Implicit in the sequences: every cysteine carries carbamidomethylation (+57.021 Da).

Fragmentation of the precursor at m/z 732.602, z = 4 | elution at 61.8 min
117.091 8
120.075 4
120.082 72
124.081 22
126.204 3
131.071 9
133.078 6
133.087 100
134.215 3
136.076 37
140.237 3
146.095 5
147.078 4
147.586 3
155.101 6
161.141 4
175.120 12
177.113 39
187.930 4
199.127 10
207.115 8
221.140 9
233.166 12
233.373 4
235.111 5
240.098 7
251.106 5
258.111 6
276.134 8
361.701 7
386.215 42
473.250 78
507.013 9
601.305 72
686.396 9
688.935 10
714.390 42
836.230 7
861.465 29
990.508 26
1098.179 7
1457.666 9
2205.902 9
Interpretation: SSEDFSAIDYLLFSSFQEFLQSPNR
Certainty: highly likely, 90%
Modifications: none
Matched intensity: 58%
Measured neutral mass: 2926.379 Da
Order not fixed by the main ion series: S1-Q17, P23-N24
Fragment matches: 473.250 y4 | 120.082 immonium F | 601.305 y5 | 386.215 y3 | 714.390 y6 | 136.076 immonium Y | 861.465 y7 | 990.508 y8 | 175.120 y1 | 207.115 internal FS-CO | 276.134 internal FQ | 240.098 internal QE-H2O | 258.111 internal QE | 235.111 internal FS | 147.078 a2

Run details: The sample was obtained from Homo sapiens. The peptides come from proteins digested with trypsin. The spectra were recorded with HCD fragmentation.